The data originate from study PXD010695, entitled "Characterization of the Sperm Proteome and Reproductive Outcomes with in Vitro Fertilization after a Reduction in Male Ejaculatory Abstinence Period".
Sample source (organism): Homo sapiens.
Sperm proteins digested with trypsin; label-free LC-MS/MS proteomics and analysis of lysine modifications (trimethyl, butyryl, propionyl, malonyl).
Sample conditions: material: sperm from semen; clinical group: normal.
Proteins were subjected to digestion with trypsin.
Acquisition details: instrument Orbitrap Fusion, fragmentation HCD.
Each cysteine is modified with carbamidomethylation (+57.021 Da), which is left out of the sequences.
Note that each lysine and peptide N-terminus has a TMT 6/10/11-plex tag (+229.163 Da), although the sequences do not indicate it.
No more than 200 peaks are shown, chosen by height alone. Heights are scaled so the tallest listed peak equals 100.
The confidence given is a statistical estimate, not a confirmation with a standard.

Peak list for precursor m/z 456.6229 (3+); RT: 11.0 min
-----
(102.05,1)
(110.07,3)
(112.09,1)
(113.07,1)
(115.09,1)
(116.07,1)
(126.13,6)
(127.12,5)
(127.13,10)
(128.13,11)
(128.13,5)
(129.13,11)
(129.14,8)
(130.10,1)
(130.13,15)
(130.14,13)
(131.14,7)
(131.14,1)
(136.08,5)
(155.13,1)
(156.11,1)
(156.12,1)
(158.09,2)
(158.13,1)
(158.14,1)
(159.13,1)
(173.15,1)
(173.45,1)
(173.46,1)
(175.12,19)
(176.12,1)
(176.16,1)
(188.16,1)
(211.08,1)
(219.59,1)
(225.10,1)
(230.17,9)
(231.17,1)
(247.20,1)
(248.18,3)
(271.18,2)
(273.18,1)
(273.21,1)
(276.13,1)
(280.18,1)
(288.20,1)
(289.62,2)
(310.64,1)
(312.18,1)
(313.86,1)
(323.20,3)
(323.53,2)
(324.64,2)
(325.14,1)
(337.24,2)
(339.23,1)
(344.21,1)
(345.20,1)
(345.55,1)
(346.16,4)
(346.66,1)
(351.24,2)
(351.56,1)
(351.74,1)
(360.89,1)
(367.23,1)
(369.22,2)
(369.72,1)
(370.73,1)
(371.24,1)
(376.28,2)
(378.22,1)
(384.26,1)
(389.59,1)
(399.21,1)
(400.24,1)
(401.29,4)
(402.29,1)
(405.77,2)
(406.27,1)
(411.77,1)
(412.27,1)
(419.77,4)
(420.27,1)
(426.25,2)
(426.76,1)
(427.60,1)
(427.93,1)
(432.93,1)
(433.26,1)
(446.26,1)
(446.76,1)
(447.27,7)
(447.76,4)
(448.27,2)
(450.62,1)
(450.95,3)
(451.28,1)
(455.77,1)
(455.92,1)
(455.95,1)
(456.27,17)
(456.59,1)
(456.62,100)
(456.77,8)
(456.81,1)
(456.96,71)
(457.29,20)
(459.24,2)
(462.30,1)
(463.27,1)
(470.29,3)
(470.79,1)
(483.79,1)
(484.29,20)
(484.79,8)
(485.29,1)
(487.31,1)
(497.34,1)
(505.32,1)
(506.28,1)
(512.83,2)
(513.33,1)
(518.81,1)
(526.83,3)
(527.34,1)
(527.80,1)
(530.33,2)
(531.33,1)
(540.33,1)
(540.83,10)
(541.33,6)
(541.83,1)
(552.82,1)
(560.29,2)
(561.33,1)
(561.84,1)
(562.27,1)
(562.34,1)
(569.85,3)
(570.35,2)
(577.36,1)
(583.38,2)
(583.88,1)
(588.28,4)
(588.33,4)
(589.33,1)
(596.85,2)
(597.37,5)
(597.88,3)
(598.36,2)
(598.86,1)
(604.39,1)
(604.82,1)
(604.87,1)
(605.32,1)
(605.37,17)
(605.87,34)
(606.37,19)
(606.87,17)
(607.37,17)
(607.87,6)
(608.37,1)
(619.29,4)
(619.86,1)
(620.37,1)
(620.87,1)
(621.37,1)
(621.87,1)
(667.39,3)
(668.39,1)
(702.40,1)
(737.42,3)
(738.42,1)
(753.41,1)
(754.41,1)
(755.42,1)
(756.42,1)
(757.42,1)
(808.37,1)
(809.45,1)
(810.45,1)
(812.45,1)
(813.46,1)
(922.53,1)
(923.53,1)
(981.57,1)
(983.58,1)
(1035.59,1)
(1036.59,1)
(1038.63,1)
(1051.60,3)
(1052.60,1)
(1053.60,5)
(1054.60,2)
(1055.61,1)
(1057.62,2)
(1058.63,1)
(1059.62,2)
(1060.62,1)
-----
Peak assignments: 102.05 imm(E) | 110.07 imm(H) | 112.09 imm(R-NH3) | 126.13 tag reporter | 127.12 tag reporter | 127.13 tag reporter | 128.13 tag reporter | 128.13 tag reporter | 129.13 tag reporter | 129.14 tag reporter | 130.13 tag reporter | 130.14 tag reporter | 131.14 tag reporter | 131.14 tag reporter | 158.09 y1-NH3 | 175.12 y1 | 176.12 y1 iso1 | 230.17 cleaved tag | 231.17 cleaved tag iso1 | 271.18 y2-NH3 | 288.20 y2 | 344.21 b1 | 351.24 b2 2+ | 351.74 b2 2+ iso1 | 384.26 y3-NH3 | 401.29 y3 | 402.29 y3 iso1 | 419.77 b3 2+ | 420.27 b3 2+ iso1 | 450.62 prec-H2O 3+ | 450.95 prec-NH3 3+ | 451.28 prec-NH3 3+ iso1 | 456.62 prec 3+ | 456.96 prec 3+ iso1 | 457.29 prec 3+ iso2 | 484.29 b4 2+ | 484.79 b4 2+ iso1 | 485.29 b4 2+ iso2 | 512.83 y6 2+ | 513.33 y6 2+ iso1 | 530.33 y4 | 531.33 y4 iso1 | 540.83 b5 2+ | 541.33 b5 2+ iso1 | 541.83 b5 2+ iso2 | 597.37 b6 2+ | 597.88 b6 2+ iso1 | 667.39 y5 | 668.39 y5 iso1
Leading candidate: NKHEIIR [0.99]
Molecular formula: C55[13C]8H108N16[15N]2O15
Theoretical neutral mass: 1366.8451 Da
Source protein: Protein diaphanous homolog 1 (DIAPH1, O60610)
Organism: Homo sapiens
Neutral mass: 1366.847 Da